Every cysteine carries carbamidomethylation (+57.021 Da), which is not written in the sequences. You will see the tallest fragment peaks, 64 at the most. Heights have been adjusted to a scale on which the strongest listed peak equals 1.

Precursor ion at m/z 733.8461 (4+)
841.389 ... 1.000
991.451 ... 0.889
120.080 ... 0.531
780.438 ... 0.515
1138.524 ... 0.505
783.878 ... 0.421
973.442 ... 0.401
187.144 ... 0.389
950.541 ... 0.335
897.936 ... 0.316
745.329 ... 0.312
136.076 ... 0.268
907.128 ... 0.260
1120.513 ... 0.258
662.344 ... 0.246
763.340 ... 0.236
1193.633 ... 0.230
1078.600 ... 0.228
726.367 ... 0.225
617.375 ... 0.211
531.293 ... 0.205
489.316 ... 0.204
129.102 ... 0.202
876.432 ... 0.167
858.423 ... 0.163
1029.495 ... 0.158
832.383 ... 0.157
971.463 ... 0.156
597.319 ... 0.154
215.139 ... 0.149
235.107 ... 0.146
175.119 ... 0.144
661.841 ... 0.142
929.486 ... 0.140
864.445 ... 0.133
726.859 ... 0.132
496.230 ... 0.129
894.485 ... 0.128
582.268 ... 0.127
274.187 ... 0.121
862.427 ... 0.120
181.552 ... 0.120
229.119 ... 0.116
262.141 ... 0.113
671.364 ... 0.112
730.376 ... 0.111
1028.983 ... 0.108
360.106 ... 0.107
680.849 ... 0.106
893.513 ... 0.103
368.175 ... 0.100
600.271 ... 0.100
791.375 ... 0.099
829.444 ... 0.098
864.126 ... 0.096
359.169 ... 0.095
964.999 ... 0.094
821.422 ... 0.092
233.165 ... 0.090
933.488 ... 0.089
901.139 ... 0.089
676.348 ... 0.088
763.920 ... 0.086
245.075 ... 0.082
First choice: EAQRDYLDFLDDEEDQGIYQSKVR (prob. 0.99)
Modifications: none
Molecular formula: C126H190N34O47
Calculated monoisotopic mass: 2931.3523 Da
Intensity explained: 71%
Bond coverage: 18 of 23
Protein: DNA replication licensing factor MCM3 (MCM3, P25205)
Protein's organism: Homo sapiens
Measured neutral mass: 2931.355 Da
Order taken from the database: E1-D5, S21-K22
Labelled peaks: {"120.08": "Imm-F", "136.08": "Imm-Y", "175.12": "y1", "229.12": "internal LD", "245.08": "internal DE", "274.19": "y2", "360.11": "internal DDE", "489.32": "y4", "496.23": "b8++", "531.29": "y9-NH3++", "582.27": "b5-H2O", "597.32": "y10++", "600.27": "b5", "617.38": "y5", "661.84": "y11++", "726.37": "y12++", "745.33": "b6-H2O", "763.34": "b6", "780.44": "y6", "783.88": "y13++", "832.38": "y14-H2O++", "841.39": "y14++", "858.42": "b7-H2O", "876.43": "b7", "893.51": "y7", "897.94": "y15++", "950.54": "y8", "971.46": "y16++", "973.44": "b8-H2O", "991.45": "b8", "1028.98": "y17++", "1078.60": "y9", "1120.51": "b9-H2O", "1138.52": "b9", "1193.63": "y10"}

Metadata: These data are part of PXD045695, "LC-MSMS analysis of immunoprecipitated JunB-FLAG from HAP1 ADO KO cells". Sample source (organism): Homo sapiens. Sample conditions: strain: HAP1; material: cells; genotype: ADO knockout, transfected with JUNB-FLAG plasmid; health: chronic myelogenous leukemia derived cell line; treatment: non-targeting control siRNA; dose: 25 nM siRNA; medium: IMDM; extract: JUNB-FLAG immunoprecipitation (Flag-Trap), Arg-C digest. Instrument and fragmentation method: Orbitrap Eclipse, HCD.